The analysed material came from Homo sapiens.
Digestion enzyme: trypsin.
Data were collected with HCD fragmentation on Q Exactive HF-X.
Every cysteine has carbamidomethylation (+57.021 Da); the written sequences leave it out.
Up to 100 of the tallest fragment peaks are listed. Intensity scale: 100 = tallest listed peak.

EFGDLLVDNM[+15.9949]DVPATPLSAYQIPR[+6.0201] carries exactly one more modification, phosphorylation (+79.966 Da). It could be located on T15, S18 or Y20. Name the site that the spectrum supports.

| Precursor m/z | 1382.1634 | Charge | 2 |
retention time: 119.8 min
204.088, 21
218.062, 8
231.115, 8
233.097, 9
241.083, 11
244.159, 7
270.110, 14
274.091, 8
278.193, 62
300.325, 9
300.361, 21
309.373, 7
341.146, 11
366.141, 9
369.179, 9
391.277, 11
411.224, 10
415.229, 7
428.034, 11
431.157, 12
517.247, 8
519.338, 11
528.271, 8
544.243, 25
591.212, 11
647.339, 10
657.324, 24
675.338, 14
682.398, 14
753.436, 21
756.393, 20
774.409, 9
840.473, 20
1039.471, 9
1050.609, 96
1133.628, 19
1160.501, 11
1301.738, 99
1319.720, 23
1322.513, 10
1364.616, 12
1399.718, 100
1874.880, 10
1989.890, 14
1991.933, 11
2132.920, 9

The ion evidence from y7 at 840.473 and y9 at 1050.609 matches a modified T15 and not a modification on S18. y6 at 753.436, y7 at 840.473 and y9 at 1050.609: consistent with T15, not with Y20. The modification is placed on T15, which gives EFGDLLVDNM[+15.9949]DVPAT[+79.9663]PLSAYQIPR[+6.0201].

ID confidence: 99%
Peak assignments: [(1399.718, "y12"), (1301.738, "y12-98"), (1050.609, "y9"), (278.193, "y2"), (544.243, "b5-18"), (657.324, "b6-18"), (753.436, "y6"), (756.393, "b7-18"), (840.473, "y7"), (1133.628, "y10-98"), (675.338, "b6"), (1989.890, "y17"), (682.398, "y5"), (1364.616, "b12"), (431.157, "b4-18"), (391.277, "y3"), (519.338, "y4"), (1874.880, "y16"), (647.339, "a6"), (774.409, "b7")]